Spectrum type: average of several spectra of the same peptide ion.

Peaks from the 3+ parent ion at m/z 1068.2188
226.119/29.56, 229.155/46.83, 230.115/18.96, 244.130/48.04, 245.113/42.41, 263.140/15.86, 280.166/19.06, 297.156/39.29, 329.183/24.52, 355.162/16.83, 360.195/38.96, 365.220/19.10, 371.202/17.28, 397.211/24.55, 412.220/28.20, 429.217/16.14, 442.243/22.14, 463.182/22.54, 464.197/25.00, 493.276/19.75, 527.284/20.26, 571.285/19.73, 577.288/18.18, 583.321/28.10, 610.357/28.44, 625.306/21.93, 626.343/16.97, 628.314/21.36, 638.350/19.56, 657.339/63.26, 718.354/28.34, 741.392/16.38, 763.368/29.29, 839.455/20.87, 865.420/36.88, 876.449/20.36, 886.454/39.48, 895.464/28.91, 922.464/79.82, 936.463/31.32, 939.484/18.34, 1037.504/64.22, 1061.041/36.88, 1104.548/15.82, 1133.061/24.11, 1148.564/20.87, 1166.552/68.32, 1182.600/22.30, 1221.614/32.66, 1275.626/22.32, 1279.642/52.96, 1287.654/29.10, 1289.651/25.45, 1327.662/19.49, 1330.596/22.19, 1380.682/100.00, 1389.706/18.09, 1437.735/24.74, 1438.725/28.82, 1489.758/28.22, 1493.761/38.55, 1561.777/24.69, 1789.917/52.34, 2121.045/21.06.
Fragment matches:
371.202,y3
442.243,y4
571.285,y5
718.354,y6
865.420,y7
936.463,y8
1037.504,y9
1166.552,y10
1279.642,y11
1380.682,y12
1493.761,y13
1789.917,y16
895.464,y16(2+)
2121.045,y19
1061.041,y19(2+)
1104.548,y20(2+)
1133.061,y21(2+)
1182.600,y22(2+)
1437.735,y27(2+)
329.183,b3
527.284,b5
626.343,b6
839.455,b8
886.454,y16-H2O(2+)
226.119,int(VGS-H2O)
244.130,int(VGS)
297.156,int(PAQ)
412.220,int(PTVN)
429.217,int(PFSP)
610.357,int(PTVNVV)
628.314,int(PFSPAQ)
Match: TNIPTVNVVGSPFSPAQITIETAFFEASHK (99%)
Modified residues: none | Chemical formula: C146H224N36O45 | Bonds covered: 19 of 29 | Order not shown by the fragments: T1-I3, P4-T5, N7-V8, P12-S14, P15-Q17, S28-K30

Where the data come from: The biological material was derived from Escherichia coli. Fragmentation was done with HCD.